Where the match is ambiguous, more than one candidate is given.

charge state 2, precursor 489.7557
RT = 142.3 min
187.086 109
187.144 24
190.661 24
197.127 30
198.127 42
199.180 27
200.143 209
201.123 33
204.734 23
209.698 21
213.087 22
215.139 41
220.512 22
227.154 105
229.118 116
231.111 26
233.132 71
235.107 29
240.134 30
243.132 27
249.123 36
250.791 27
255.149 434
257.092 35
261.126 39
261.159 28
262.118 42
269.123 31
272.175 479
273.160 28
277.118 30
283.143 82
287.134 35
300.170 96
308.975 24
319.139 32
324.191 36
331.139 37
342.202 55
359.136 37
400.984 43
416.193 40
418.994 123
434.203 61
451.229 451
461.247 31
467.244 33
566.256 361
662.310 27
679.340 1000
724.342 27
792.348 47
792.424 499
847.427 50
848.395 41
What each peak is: 451.23 -> y3 +FER, 566.26 -> y4 +D, 679.34 -> y5 +L, 792.42 -> y6 +L, 300.17 -> b2 +WL, 287.13 -> y2-NH3, 434.20 -> y3-NH3, 662.31 -> y5-NH3, 272.18 -> a2, 201.12 -> int. LD-CO, 229.12 -> int. LD, 249.12 -> int. FE-CO, 277.12 -> int. FE, 342.20 -> int. LLD
Matches:
* WLLDFER - 99%
Molecular formula: C47H67N11O12 | Theoretical neutral mass: 977.4971 Da | Precursor error: -0.2 ppm | Matched intensity: 60% | Bonds covered: 4 of 6 | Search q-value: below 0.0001 | Protein: Methylated-DNA--protein-cysteine methyltransferase (ogt, Q8KCW8) | Organism: Chlorobaculum tepidum | Measured neutral mass: 977.497 Da

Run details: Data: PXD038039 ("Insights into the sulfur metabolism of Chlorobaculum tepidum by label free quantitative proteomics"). Sample from Chlorobaculum tepidum TLS. Sample details: material: whole cell lysate; time: 20 hours post incubation. The peptides come from proteins digested with trypsin. Fragmentation | HCD.